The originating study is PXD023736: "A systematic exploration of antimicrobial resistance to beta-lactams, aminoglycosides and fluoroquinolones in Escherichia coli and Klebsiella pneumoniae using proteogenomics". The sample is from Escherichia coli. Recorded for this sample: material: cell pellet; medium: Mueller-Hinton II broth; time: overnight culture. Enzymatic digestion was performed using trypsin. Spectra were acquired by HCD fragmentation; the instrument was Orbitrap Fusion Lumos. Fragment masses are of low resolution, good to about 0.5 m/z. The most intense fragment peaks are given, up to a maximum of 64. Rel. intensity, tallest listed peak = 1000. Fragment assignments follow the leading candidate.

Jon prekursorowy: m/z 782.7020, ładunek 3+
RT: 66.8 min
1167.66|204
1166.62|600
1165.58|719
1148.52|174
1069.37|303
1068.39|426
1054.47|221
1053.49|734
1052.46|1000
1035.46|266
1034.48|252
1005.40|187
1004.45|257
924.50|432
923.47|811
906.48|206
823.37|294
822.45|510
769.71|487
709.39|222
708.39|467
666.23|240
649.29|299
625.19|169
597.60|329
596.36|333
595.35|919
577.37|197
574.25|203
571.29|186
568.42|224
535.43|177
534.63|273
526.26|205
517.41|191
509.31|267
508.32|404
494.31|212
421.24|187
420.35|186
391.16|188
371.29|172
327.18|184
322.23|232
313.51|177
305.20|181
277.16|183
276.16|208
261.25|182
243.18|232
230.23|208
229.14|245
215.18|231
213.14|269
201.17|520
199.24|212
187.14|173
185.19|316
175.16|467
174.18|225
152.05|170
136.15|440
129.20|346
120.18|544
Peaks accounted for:
- y(1) +R, 175.16
- y(2) +F, 322.23
- y(3) +V, 421.24
- y(4) +S, 508.32
- y(5) +S, 595.35
- y(6) +L, 708.39
- y(7) +N, 822.45
- y(8) +T, 923.47
- y(9) +E, 1052.46
- y(10) +I, 1165.58
- b(2) +M[+15.9949]K, 276.16
- b(3) +D, 391.16
- b(5) +EE, 649.29
- b(6)^2 +W[+3.9949], 420.35
- b(8) +ND, 1068.39
- b(8)^2, 534.63
- y(2)-NH3, 305.20
- y(5)-H2O, 577.37
- y(8)-NH3, 906.48
- y(9)-H2O, 1034.48
- b(17)-NH3^2 or b(17)-H2O^2, 1004.45
- imm. F, 120.18
- y(5) 13C, 596.36
- y(6) 13C, 709.39
- y(7) 13C, 823.37
- y(8) 13C, 924.50
- y(9) 13C, 1053.49
- b(8) 13C, 1069.37
- y(10) 13C, 1166.62
Best match: M[+15.9949]KDEEW[+3.9949]NDIIETNLSSVFR (0.85)
Modifications: oxidation on M1 and oxidation to kynurenine on W6; Calculated mass: 2345.0845 Da; Intensity explained: 58%; Backbone bonds with an ion: 15 of 18; Taxon: Escherichia coli; Stretches of unproven order: M1-K2, N7-D8